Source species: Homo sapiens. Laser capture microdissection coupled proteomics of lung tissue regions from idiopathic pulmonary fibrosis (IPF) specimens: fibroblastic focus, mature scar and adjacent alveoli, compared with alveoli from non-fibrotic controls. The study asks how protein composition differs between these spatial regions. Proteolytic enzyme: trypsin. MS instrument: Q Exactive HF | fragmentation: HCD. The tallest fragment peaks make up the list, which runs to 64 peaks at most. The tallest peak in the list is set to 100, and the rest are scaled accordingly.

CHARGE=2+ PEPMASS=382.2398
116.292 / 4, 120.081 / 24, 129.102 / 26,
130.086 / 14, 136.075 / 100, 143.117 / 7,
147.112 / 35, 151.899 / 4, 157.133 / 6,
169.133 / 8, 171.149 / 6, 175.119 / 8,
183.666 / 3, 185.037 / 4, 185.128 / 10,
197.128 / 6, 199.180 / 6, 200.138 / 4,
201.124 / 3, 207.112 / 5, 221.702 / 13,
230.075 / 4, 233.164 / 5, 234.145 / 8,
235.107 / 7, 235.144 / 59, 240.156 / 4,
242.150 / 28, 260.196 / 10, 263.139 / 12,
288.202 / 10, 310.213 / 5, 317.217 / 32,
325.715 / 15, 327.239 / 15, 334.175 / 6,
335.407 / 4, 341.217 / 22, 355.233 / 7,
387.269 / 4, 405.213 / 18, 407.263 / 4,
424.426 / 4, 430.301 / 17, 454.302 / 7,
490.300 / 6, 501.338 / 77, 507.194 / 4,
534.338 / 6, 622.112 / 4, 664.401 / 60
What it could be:
* VYAIGIK 0.99
Formula: C37H62N8O9
Monoisotopic mass: 762.4640 Da
Bonds covered: 6 of 6
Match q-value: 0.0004
Protein match: Collagen alpha-6(VI) chain (COL6A6, A6NMZ7)
Taxon: Homo sapiens
Residues the ladder does not order: none
What each peak is:
- Y immonium, 136.075
- y5, 501.338
- y6, 664.401
- a2, 235.144
- y1, 147.112
- y3, 317.217
- internal-AIG, 242.150
- y1-H2O, 129.102
- internal-YAIG, 405.213
- y4, 430.301
- y1-NH3, 130.086
- b2, 263.139
- y2, 260.196
- internal-AI, 185.128
- internal-AIGI, 355.233
- internal-YA, 235.107
- b3, 334.175
- internal-AI-CO, 157.133
- internal-YA-CO, 207.112